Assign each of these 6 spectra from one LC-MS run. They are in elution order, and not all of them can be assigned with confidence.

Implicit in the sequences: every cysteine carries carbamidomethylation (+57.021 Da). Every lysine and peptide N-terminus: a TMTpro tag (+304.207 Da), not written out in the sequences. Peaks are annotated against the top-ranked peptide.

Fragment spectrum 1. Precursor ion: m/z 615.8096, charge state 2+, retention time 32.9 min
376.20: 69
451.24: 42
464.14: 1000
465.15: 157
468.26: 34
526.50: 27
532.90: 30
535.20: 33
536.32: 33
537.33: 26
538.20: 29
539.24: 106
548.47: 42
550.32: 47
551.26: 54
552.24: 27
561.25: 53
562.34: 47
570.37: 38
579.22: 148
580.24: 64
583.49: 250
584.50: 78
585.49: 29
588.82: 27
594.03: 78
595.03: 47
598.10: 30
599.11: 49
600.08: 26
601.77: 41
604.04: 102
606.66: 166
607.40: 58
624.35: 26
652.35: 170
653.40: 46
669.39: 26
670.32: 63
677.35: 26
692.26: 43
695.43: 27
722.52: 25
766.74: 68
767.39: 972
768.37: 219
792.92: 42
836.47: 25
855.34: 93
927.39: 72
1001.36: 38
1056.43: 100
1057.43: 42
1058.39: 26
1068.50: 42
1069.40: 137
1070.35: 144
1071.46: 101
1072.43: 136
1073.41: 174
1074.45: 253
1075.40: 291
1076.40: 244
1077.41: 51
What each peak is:
* 376.20 = b1
* 464.14 = y3
* 465.15 = y3 M+1
* 539.24 = b2
* 561.25 = y4-H2O
* 579.22 = y4
* 580.24 = y4 M+1
* 606.66 = parent-H2O++
* 624.35 = a3
* 652.35 = b3
* 653.40 = b3 M+1
* 692.26 = y5
* 767.39 = b4
* 768.37 = b4 M+1
* 855.34 = y6
* 927.39 = b5
* 1056.43 = b6
* 1057.43 = b6 M+1
Top candidate: AYLN[+0.9840]CER (confidence 0.99)
Modified residues: deamidation on N4; Chemical formula: C46[13C]7H84N12[15N]2O17S; Theoretical neutral mass: 1229.6035 Da; Intensity explained: 52%; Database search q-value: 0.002

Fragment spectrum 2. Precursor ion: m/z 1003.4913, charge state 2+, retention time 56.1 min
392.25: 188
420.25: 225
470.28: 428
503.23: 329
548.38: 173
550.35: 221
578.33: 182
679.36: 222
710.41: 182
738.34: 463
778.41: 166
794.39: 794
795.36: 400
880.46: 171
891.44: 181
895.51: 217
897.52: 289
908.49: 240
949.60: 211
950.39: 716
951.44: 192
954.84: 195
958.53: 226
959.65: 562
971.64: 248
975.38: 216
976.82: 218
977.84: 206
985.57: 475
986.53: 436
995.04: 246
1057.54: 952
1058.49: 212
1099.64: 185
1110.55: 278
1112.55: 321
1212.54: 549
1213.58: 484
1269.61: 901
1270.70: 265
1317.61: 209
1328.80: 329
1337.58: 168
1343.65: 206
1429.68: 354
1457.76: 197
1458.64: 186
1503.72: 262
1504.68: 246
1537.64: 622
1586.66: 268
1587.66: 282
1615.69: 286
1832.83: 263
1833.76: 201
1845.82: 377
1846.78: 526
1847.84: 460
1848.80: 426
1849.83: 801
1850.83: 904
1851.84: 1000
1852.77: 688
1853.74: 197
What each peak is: none
Top candidate: unknown

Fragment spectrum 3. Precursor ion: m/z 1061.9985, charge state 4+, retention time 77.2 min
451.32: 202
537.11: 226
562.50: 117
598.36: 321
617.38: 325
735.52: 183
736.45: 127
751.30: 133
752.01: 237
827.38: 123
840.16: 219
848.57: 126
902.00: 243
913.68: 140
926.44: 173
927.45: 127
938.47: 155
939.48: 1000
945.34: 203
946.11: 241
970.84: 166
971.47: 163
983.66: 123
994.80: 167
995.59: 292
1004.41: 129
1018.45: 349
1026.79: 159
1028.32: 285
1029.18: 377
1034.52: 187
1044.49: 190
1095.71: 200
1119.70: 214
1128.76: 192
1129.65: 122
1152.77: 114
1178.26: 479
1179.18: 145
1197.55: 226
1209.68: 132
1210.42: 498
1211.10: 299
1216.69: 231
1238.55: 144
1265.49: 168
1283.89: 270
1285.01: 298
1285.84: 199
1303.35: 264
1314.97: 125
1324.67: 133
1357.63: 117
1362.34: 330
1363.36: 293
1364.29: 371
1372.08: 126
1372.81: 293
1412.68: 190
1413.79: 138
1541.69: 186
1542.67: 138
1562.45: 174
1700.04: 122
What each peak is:
* 451.32 = y1
* 562.50 = y6++
* 598.36 = y2
* 617.38 = b3
* 735.52 = y3
* 752.01 = y9++
* 840.16 = b12++
* 848.57 = y4
* 913.68 = b13++
* 946.11 = y12++
* 983.66 = y21+++
* 995.59 = y13++
* 1026.79 = y22+++
* 1028.32 = b15++
* 1095.71 = y15++
* 1119.70 = b17-H2O++
* 1128.76 = b17++
* 1178.26 = b18++
* 1210.42 = y17++ or y27+++
* 1216.69 = b28+++
* 1238.55 = y7
* 1314.97 = b20++
* 1372.08 = b21++
* 1412.68 = b10
* 1413.79 = b10 M+1
* 1541.69 = b11
* 1542.67 = b11 M+1
Top candidate: SPQPPVEEEDEHFDDTVVCLDTYN[+0.9840]CDLHFK (confidence 0.45) or SPQPPVEEEDEHFDDTVVCLDTYNCDLHFK as its M+1 isotope (confidence 0.40)
The 1 Da shift has two readings: isotope or deamidation.

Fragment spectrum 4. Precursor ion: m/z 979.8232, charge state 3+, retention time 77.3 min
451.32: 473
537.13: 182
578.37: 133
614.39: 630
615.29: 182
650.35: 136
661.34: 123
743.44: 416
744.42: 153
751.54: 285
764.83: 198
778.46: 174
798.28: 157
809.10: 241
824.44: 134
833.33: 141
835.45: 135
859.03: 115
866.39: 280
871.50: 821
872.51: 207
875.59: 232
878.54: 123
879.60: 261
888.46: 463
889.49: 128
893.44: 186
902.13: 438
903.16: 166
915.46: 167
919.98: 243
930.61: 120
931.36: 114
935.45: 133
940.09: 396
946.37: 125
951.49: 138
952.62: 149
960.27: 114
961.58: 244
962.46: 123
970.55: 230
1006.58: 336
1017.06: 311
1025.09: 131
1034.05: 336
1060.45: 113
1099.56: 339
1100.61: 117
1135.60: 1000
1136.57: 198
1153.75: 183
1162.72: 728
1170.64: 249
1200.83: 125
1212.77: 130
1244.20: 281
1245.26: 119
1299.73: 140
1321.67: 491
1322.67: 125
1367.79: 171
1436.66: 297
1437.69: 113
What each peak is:
* 451.32 = y1
* 578.37 = b3
* 614.39 = y2
* 615.29 = y2 M+1
* 650.35 = y8++
* 743.44 = y3
* 744.42 = y3 M+1
* 751.54 = y10++
* 778.46 = b5
* 809.10 = y11++
* 871.50 = y4
* 872.51 = y4 M+1
* 902.13 = y12++
* 919.98 = b14++
* 970.55 = y5
* 1006.58 = b7
* 1025.09 = b16-H2O++
* 1034.05 = b16++
* 1099.56 = y6
* 1100.61 = y6 M+1
* 1135.60 = b8
* 1136.57 = b8 M+1
* 1162.72 = b18++
* 1170.64 = y7
* 1244.20 = b19++
* 1299.73 = y8
* 1321.67 = b9
* 1322.67 = b9 M+1
* 1436.66 = b10
* 1437.69 = b10 M+1
Top candidate: TATSLDLEWDN[+0.9840]SEAEVQEYK (confidence 0.85)
Modified residues: deamidation on N11; Chemical formula: C116[13C]14H199N25[15N]4O47; Theoretical neutral mass: 2936.4424 Da; Intensity explained: 62%; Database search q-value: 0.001

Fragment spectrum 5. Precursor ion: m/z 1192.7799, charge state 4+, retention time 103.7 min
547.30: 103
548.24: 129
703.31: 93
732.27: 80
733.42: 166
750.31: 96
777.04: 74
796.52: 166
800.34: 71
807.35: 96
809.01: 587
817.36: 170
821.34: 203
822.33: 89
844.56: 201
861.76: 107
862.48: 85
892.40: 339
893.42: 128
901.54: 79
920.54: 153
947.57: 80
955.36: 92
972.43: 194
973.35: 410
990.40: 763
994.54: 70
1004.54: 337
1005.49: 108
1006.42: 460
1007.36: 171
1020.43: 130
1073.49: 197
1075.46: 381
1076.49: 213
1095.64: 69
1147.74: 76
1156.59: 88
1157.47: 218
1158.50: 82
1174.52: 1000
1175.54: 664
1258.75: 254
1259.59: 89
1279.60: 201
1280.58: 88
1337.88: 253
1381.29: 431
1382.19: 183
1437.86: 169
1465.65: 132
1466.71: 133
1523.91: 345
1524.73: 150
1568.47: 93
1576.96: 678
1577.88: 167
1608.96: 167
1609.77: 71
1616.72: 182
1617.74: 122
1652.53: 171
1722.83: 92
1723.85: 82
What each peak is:
* 547.30 = b2
* 548.24 = y4
* 777.04 = b10++
* 807.35 = b4
* 809.01 = y13++
* 844.56 = y14++
* 901.54 = y15++
* 920.54 = b5
* 947.57 = y7
* 994.54 = y16++
* 1004.54 = y8
* 1005.49 = y8 M+1
* 1095.64 = y18++
* 1258.75 = y21++
* 1279.60 = b8
* 1280.58 = b8 M+1
* 1337.88 = y23++
* 1381.29 = y24++
* 1437.86 = y25++
* 1465.65 = b9
* 1523.91 = y27++
* 1576.96 = b26++
* 1608.96 = y29++
* 1616.72 = y13
* 1617.74 = y13 M+1
* 1652.53 = y30++
* 1722.83 = b12
* 1723.85 = b12 M+1
Top candidate: NQPYIDDEWSGLN[+0.9840]GLSSADPNSDWNAPAEEWGNWVDEER (confidence 0.55) or NQPYIDDEWSGLNGLSSADPN[+0.9840]SDWNAPAEEWGNWVDEER (confidence 0.15) or NQPYIDDEWSGLNGLSSADPNSDWN[+0.9840]APAEEWGNWVDEER (confidence 0.05)
These differ only in where the modification sits.

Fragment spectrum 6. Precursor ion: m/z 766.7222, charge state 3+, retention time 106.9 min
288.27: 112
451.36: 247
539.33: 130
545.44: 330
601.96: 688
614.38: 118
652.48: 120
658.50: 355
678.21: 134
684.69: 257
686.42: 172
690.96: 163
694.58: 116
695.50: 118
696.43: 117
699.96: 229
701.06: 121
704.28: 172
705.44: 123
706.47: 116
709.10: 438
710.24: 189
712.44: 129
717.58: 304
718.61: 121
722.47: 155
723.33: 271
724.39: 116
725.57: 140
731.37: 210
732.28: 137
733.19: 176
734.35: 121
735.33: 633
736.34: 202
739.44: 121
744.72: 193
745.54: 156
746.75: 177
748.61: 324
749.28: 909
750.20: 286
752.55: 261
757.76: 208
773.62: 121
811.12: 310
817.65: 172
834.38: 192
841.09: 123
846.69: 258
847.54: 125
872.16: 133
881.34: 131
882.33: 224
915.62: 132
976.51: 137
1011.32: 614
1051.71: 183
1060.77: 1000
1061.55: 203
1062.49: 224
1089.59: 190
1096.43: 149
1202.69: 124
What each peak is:
* 545.44 = b7++
* 601.96 = b8++
* 658.50 = b9++
* 678.21 = y6
* 709.10 = b10++
* 735.33 = y7
* 736.34 = y7 M+1
* 773.62 = b11-H2O++
* 811.12 = b12++
* 846.69 = b13++
* 882.33 = y8
* 976.51 = b6
* 1011.32 = b16++
* 1051.71 = b17-H2O++
* 1060.77 = b17++
* 1089.59 = b7
* 1096.43 = y10
* 1202.69 = b8
Top candidate: ELANDELILTFGADDVVC (confidence 0.90)
Modified residues: only the fixed ones; Chemical formula: C94[13C]7H161N21[15N]2O35S; Theoretical neutral mass: 2297.1422 Da; Intensity explained: 42%; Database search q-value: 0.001

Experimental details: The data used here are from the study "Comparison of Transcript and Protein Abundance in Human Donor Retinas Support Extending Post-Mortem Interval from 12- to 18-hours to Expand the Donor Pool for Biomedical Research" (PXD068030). Sample organism: Homo sapiens. Recorded for this sample: material: retina (macular punch inferior to fovea); mixed in multiplex: post-mortem interval 12 h and 18 h, 7 donors; fraction: high pH fraction 20% acetonitrile. Proteins were digested with trypsin. The peptide ions were fragmented by CID; the mass spectrometer was Orbitrap Eclipse. The fragment scans are low resolution (about ±0.5 m/z).